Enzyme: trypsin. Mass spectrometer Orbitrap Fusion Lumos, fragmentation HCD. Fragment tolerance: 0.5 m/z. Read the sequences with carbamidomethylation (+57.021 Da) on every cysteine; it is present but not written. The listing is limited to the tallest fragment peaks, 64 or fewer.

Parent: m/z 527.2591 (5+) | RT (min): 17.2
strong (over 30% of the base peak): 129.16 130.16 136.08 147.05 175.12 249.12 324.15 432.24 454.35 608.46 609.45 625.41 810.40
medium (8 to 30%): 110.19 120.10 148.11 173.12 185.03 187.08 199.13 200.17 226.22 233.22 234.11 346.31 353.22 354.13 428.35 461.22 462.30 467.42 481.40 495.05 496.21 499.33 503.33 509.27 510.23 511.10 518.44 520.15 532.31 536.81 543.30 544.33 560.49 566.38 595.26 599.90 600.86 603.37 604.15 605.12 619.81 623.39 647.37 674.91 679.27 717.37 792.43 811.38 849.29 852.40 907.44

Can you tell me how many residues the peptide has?
Number of residues: 24.

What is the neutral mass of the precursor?
2631.259 Da, from (m/z − 1.00728) × 5.

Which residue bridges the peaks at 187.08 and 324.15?
Taking the difference yields 137.07, in agreement with histidine (H), residue mass 137.06.

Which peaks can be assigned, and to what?
y(1) +K: 147.05
y(3) +AK: 346.31
y(4) +D: 461.22
y(5) +M[Oxidation]: 608.46
y(6) +A: 679.27
b(2) +AD: 187.08
b(3) +H: 324.15
b(9)²⁺: 481.40
y(1)-H2O: 129.16
b(5)-NH3: 532.31
imm(H): 110.19

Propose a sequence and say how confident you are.
1. ADHPKPDSLISEHPTAQEAM[Oxidation]DAKK, 0.99

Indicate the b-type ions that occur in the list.
b2, b3 and b9.

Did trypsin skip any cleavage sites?
Total missed: 1 (after K23).

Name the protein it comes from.
Uncharacterized protein YaiA (yaiA, P0AAN7), residues 32 to 55.